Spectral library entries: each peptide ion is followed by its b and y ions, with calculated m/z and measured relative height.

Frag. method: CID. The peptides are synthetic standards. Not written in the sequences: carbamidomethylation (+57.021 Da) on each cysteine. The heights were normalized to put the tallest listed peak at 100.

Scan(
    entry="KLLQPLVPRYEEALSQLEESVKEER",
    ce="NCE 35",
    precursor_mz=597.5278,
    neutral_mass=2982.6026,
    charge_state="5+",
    msms=[(175.119, 1, "y(1)"), (217.106, 1, "y(3)^2"), (242.168, 2, "b(4)^2"), (242.186, 2, "b(2)"), (249.805, 1, "y(6)^3"), (281.153, 1, "y(4)^2"), (290.694, 5, "b(5)^2"), (292.819, 1, "y(7)^3"), (304.162, 2, "y(2)"), (330.687, 1, "y(5)^2"), (347.237, 9, "b(6)^2"), (355.270, 2, "b(3)"), (373.528, 2, "y(9)^3"), (374.203, 3, "y(6)^2"), (396.771, 16, "b(7)^2"), (416.214, 4, "y(10)^3"), (433.204, 1, "y(3)"), (438.725, 3, "y(7)^2"), (445.225, 32, "y(11)^3"), (445.297, 32, "b(8)^2"), (446.603, 1, "b(11)^3"), (483.329, 24, "b(4)"), (489.617, 1, "b(12)^3"), (503.246, 23, "y(8)^2"), (506.598, 3, "y(13)^3"), (513.296, 8, "b(13)^3"), (523.348, 1, "b(9)^2"), (550.991, 12, "b(14)^3"), (559.788, 28, "y(9)^2"), (580.001, 36, "b(15)^3"), (580.382, 36, "b(5)"), (604.879, 1, "b(10)^2"), (622.688, 4, "b(16)^3"), (623.817, 21, "y(10)^2"), (660.367, 5, "y(5)"), (660.382, 5, "b(17)^3"), (667.333, 53, "y(11)^2"), (669.401, 4, "b(11)^2"), (693.466, 15, "b(6)"), (703.397, 1, "b(18)^3"), (723.875, 8, "y(12)^2"), (733.922, 26, "b(12)^2"), (746.411, 2, "b(19)^3"), (747.400, 2, "y(6)"), (759.394, 6, "y(13)^2"), (769.440, 100, "b(13)^2"), (775.421, 1, "b(20)^3"), (792.534, 3, "b(7)"), (802.083, 4, "y(20)^3"), (808.444, 1, "b(21)^3"), (825.983, 50, "b(14)^2"), (834.434, 9, "y(21)^3"), (869.499, 6, "b(15)^2"), (876.442, 1, "y(7)"), (888.437, 1, "y(15)^2"), (889.587, 1, "b(8)"), (894.157, 1, "b(23)^3"), (933.528, 13, "b(16)^2"), (937.171, 1, "b(24)^3"), (952.510, 1, "y(24)^3"), (1005.485, 1, "y(8)"), (1045.688, 1, "b(9)"), (1054.591, 1, "b(18)^2"), (1096.545, 1, "y(18)^2"), (1118.569, 1, "y(9)"), (1146.079, 1, "y(19)^2"), (1340.731, 1, "b(23)^2"), (1428.261, 1, "y(24)^2")]
)

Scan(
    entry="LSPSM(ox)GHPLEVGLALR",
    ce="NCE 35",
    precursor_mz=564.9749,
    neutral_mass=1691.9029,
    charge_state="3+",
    msms=[(175.119, 1, "y(1)"), (180.124, 1, "y(3)^2"), (201.123, 4, "b(2)"), (236.666, 1, "y(4)^2"), (265.176, 1, "y(5)^2"), (288.203, 1, "y(2)"), (298.176, 1, "b(3)"), (314.711, 1, "y(6)^2"), (359.240, 1, "y(3)"), (363.666, 1, "b(7)^2"), (379.232, 1, "y(7)^2"), (385.208, 1, "b(4)"), (412.192, 1, "b(8)^2"), (435.774, 1, "y(8)^2"), (468.734, 1, "b(9)^2"), (472.324, 1, "y(4)"), (484.300, 3, "y(9)^2"), (529.346, 2, "y(5)"), (532.244, 1, "b(5)"), (533.255, 1, "b(10)^2"), (552.830, 1, "y(10)^2"), (581.341, 1, "y(11)^2"), (582.790, 1, "b(11)^2"), (589.265, 1, "b(6)"), (611.300, 1, "b(12)^2"), (628.414, 1, "y(6)"), (654.858, 1, "y(12)^2"), (667.842, 1, "b(13)^2"), (698.374, 3, "y(13)^2"), (703.361, 1, "b(14)^2"), (726.324, 1, "b(7)"), (746.901, 100, "y(14)^2"), (757.457, 2, "y(7)"), (759.903, 1, "b(15)^2"), (790.417, 6, "y(15)^2"), (823.377, 1, "b(8)"), (870.541, 1, "y(8)"), (936.461, 1, "b(9)"), (967.594, 1, "y(9)"), (1065.503, 1, "b(10)"), (1104.652, 1, "y(10)"), (1161.674, 1, "y(11)")]
)

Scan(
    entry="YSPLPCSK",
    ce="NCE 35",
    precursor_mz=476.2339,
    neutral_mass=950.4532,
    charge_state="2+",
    msms=[(147.113, 1, "y(1)"), (234.145, 1, "y(2)"), (246.118, 1, "y(4)^2"), (251.103, 20, "b(2)"), (348.155, 1, "b(3)"), (351.186, 100, "y(6)^2"), (394.175, 1, "y(3)"), (394.702, 2, "y(7)^2"), (461.239, 5, "b(4)"), (491.228, 15, "y(4)"), (558.292, 1, "b(5)"), (604.312, 2, "y(5)"), (701.365, 54, "y(6)"), (718.323, 1, "b(6)"), (788.397, 1, "y(7)"), (805.355, 1, "b(7)")]
)

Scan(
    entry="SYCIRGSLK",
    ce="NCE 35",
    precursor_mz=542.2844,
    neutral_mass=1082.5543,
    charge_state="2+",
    msms=[(251.103, 9, "b(2)"), (260.197, 6, "y(2)"), (337.221, 1, "y(6)^2"), (340.663, 1, "b(5)^2"), (347.229, 2, "y(3)"), (369.174, 1, "b(6)^2"), (404.250, 15, "y(4)"), (411.133, 13, "b(3)"), (417.237, 54, "y(7)^2"), (469.232, 1, "b(8)^2"), (498.768, 18, "y(8)^2"), (524.217, 22, "b(4)"), (560.352, 22, "y(5)"), (673.436, 38, "y(6)"), (680.318, 15, "b(5)"), (737.340, 5, "b(6)"), (824.372, 21, "b(7)"), (833.466, 89, "y(7)"), (937.456, 100, "b(8)"), (996.530, 1, "y(8)")]
)